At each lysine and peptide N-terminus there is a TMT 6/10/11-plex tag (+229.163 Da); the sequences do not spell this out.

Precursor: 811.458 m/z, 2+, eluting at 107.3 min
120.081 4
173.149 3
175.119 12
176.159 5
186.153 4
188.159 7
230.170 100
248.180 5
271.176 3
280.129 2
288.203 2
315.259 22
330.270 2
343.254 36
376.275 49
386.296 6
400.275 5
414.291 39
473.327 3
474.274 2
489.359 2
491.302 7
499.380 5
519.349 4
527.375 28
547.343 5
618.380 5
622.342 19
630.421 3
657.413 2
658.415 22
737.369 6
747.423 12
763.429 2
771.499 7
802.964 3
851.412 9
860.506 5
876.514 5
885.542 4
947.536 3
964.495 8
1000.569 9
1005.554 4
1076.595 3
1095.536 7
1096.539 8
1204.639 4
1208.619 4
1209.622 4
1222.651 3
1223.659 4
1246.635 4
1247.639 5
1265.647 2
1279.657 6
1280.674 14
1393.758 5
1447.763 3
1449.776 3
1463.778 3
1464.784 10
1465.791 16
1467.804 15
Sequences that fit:
  LALMLNDMDK | 0.99
Chemical formula: C65[13C]8H126N14[15N]2O20S2; Share of listed intensity explained: 68%; Bond coverage: 9 of 9; Stretches of unproven order: none
Ion assignments:
120.081 4 unknown
173.149 3 unknown
175.119 12 unknown
176.159 5 unknown
186.153 4 unknown
188.159 7 unknown
230.170 100 tag ion
248.180 5 unknown
271.176 3 unknown
280.129 2 unknown
288.203 2 unknown
315.259 22 a1+
330.270 2 unknown
343.254 36 b1+
376.275 49 y1+
386.296 6 a2+
400.275 5 unknown
414.291 39 b2+
473.327 3 unknown
474.274 2 y2-NH3+
489.359 2 unknown
491.302 7 y2+
499.380 5 a3+
519.349 4 unknown
527.375 28 b3+
547.343 5 unknown
618.380 5 unknown
622.342 19 y3+
630.421 3 a4+
657.413 2 unknown
658.415 22 b4+
737.369 6 y4+
747.423 12 unknown
763.429 2 unknown
771.499 7 b5+
802.964 3 unknown
851.412 9 y5+
860.506 5 unknown
876.514 5 unknown
885.542 4 b6+
947.536 3 unknown
964.495 8 y6+
1000.569 9 b7+
1005.554 4 unknown
1076.595 3 unknown
1095.536 7 y7+
1096.539 8 y7+ isotope
1204.639 4 unknown
1208.619 4 y8+
1209.622 4 y8+ isotope
1222.651 3 unknown
1223.659 4 unknown
1246.635 4 b9+
1247.639 5 b9+ isotope
1265.647 2 unknown
1279.657 6 y9+
1280.674 14 unknown
1393.758 5 unknown
1447.763 3 unknown
1449.776 3 unknown
1463.778 3 unknown
1464.784 10 unknown
1465.791 16 unknown
1467.804 15 unknown
Likely also present: LGFAELSTSSILR, 2+, precursor 811.97. Ions: y1+ 175.119, y2+ 288.203, b2+ 400.275, b3+ 547.343, b4+ 618.380, b5+ 747.423, y7+ 763.429, b6+ 860.506, y8+ 876.514, b7+ 947.536, y9+ 1005.554, y10+ 1076.595, b10+ 1222.651, y11+ 1223.659, y12+ 1280.674

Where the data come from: The sample analysed here came from Drosophila melanogaster. Experimental condition: run type: fraction series; strain: w1118; material: thorax (skeletal muscle), male; mixed conditions: age 1 week and 8 weeks; fraction: 10. The digest was prepared with trypsin. Instrument and fragmentation method: Orbitrap Fusion, HCD.